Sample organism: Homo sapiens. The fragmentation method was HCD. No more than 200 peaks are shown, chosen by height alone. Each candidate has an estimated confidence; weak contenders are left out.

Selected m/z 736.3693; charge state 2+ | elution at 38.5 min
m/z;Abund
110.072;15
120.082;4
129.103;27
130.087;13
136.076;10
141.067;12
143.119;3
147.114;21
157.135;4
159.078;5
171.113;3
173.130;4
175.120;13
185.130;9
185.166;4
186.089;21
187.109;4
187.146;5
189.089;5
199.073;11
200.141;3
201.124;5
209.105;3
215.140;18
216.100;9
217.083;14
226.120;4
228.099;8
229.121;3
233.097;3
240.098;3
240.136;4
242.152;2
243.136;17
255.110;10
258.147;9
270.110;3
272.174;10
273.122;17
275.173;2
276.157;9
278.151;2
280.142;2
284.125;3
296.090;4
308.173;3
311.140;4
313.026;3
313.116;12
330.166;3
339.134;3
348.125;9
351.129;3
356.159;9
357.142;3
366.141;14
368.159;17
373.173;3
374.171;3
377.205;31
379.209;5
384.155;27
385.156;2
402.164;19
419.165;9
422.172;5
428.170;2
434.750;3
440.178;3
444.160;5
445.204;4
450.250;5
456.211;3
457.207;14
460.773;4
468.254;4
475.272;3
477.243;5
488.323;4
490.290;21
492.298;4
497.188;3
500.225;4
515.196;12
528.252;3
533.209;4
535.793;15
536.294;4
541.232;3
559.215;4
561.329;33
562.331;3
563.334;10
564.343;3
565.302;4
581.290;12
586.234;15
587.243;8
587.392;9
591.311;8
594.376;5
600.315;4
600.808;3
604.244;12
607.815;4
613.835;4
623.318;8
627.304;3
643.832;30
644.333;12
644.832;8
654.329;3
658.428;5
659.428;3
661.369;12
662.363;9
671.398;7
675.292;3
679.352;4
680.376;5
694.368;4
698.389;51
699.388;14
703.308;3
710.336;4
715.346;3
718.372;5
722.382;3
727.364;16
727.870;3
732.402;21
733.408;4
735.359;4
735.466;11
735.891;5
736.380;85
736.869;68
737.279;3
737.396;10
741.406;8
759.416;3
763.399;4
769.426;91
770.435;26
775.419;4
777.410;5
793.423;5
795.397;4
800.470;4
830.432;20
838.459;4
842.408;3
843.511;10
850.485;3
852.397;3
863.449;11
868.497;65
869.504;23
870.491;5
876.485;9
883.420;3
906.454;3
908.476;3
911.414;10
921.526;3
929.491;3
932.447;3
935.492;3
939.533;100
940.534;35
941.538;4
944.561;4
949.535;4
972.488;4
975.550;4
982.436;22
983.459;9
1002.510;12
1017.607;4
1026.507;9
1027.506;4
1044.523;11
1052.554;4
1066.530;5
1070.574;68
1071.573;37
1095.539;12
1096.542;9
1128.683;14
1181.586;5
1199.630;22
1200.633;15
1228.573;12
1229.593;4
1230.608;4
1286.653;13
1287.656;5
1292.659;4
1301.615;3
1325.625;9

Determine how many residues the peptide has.
15 residues long.

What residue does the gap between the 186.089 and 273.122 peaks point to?
The match is serine (S): gap 87.033, residue mass 87.032.

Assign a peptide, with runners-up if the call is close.
* GGASEMAVAHALTEK: 99%

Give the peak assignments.
147.114 [y1]; 276.157 [y2]; 377.205 [y3]; 490.290 [y4]; 561.329 [y5]; 698.389 [y6]; 769.426 [y7]; 868.497 [y8]; 434.750 [y8²⁺]; 939.533 [y9]; 1070.574 [y10]; 535.793 [y10²⁺]; 1199.630 [y11]; 600.315 [y11²⁺]; 1286.653 [y12]; 643.832 [y12²⁺]; 679.352 [y13²⁺]; 186.089 [b3]; 273.122 [b4]; 402.164 [b5]; 533.209 [b6]; 604.244 [b7]; 703.308 [b8]; 911.414 [b10]; 456.211 [b10²⁺]; 1095.539 [b12]; 1325.625 [b14]; 129.103 [y1-H2O]; 130.087 [y1-NH3]; 258.147 [y2-H2O]; 680.376 [y6-H2O]; 850.485 [y8-H2O]; 921.526 [y9-H2O]; 1052.554 [y10-H2O]; 591.311 [y11-H2O²⁺]; 255.110 [b4-H2O]; 384.155 [b5-H2O]; 515.196 [b6-H2O]; 586.234 [b7-H2O]; 374.171 [a5]; 883.420 [a10]; 727.364 [precursor-H2O²⁺]; 141.067 [internal AS-H2O]; 143.119 [internal AV-CO]; 157.135 [internal AL-CO]; 159.078 [internal AS]; 171.113 [internal AV]; 185.130 [internal AL]; 187.146 [internal LT-CO]; 189.089 [internal SE-CO]; 199.073 [internal SE-H2O]; 209.105 [internal AH]; 215.140 [internal LT]; 216.100 [internal GAS]; 217.083 [internal SE]; 242.152 [internal AVA]; 280.142 [internal AHA]; 308.173 [internal VAH]; 348.125 [internal SEM]; 379.209 [internal AVAH]; 419.165 [internal ASEM]; 110.072 [imm H]; 385.156 [b5-H2O 13C]; 536.294 [y10²⁺ 13C]; 562.331 [y5 13C]; 644.333 [y12²⁺ 13C]; 644.832 [y12²⁺ 13C2]; 699.388 [y6 13C]; 727.870 [precursor-H2O²⁺ 13C]; 770.435 [y7 13C]; 869.504 [y8 13C]; 940.534 [y9 13C]; 941.538 [y9 13C2]; 1071.573 [y10 13C]; 1096.542 [b12 13C]; 1200.633 [y11 13C]; 1287.656 [y12 13C]

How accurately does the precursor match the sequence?
Computed m/z 736.3641, giving +7.0 ppm error.

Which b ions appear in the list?
b3, b4, b5, b6, b7, b8, b10, b12 and b14.

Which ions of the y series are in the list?
y1, y2, y3, y4, y5, y6, y7, y8, y9, y10, y11, y12 and y13.